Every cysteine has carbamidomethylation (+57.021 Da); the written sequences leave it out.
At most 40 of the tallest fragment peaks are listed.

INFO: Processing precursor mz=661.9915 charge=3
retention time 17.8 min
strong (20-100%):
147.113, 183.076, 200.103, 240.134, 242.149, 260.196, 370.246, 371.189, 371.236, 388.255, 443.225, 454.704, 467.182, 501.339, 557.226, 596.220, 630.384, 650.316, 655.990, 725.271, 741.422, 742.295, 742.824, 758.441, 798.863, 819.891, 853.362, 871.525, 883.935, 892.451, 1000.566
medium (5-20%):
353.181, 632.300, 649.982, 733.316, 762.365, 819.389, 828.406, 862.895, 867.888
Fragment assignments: 147.113: y1, 183.076: b2-17, 200.103: b2, 242.149: internal-IQ, 260.196: y2, 370.246: y3-18, 388.255: y3, 443.225: b4, 501.339: y4, 557.226: b9^2, 596.220: b5, 630.384: y5, 655.990: precursor-18^3, 725.271: b6, 733.316: b12-18^2, 758.441: y6, 762.365: y12-18^2, 798.863: b13^2, 819.891: y13-18^2, 853.362: b7, 862.895: b14^2, 871.525: y7, 883.935: y14-18^2, 1000.566: y8
Candidates, best first:
#1 AQKDEEKMEIQEIQLK with an aluminium ion in place of three protons (+23.958 Da) (unlocalised) | 90%
From protein: Tropomyosin alpha-1 chain (TPM1, P09493)
Neutral mass: 1982.953 Da

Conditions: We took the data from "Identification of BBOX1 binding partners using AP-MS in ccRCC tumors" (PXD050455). The sample material stems from Homo sapiens. Sample conditions: material: cell-derived xenograft tumor; extract: HA-agarose immunoprecipitate, tryptic digest. Enzyme used for proteolysis: trypsin. Peptides were fragmented with HCD and the spectra were recorded on Q Exactive HF.